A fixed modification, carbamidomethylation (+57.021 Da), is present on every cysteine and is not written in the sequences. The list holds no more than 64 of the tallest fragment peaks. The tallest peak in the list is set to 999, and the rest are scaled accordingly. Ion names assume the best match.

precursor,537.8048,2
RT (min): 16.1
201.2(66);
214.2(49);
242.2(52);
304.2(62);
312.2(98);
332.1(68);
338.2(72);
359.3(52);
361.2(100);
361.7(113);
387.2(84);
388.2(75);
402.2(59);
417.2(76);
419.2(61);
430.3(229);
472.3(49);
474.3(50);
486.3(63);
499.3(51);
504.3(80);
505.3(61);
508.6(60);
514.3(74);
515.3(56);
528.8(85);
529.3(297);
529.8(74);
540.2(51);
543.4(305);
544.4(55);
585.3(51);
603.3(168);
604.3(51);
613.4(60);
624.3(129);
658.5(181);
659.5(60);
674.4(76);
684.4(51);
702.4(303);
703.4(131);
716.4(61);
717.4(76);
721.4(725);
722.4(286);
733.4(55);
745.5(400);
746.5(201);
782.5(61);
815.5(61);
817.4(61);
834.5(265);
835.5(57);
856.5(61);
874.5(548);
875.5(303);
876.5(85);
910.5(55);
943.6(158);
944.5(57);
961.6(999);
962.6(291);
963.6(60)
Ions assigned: {"359.3": "y3", "430.3": "y4", "543.4": "y5", "658.5": "y6", "745.5": "y7", "874.5": "y8", "961.6": "y9", "201.2": "b2", "417.2": "b4", "716.4": "b7", "815.5": "b8", "242.2": "y2-18", "856.5": "y8-18", "943.6": "y9-18", "312.2": "b3-18", "514.3": "b5-18", "910.5": "b9-18", "504.3": "a5", "528.8": "p-18(2+)", "544.4": "y5+i", "659.5": "y6+i", "746.5": "y7+i", "875.5": "y8+i", "962.6": "y9+i"}
ID: ISESDLAVLK
Reliability: high, 99%
Elemental formula: C47H83N11O17
Calculated monoisotopic mass: 1073.5968 Da
Precursor mass error: -1.7 ppm
Matched intensity: 51%
Backbone bonds with an ion: 8 of 9
Protein match: ADP-ribosylation factor-binding protein GGA2 (GGA2, P38817)
Precursor neutral mass: 1073.595 Da

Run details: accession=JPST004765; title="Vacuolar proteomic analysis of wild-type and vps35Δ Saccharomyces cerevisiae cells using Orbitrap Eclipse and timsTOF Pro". Taxonomy: Saccharomyces cerevisiae. Experimental condition: strain: BY4741; material: isolated vacuoles; genotype: wild type; time: stationary phase. Digestion: trypsin. Fragment masses are of low resolution, good to about 0.5 m/z.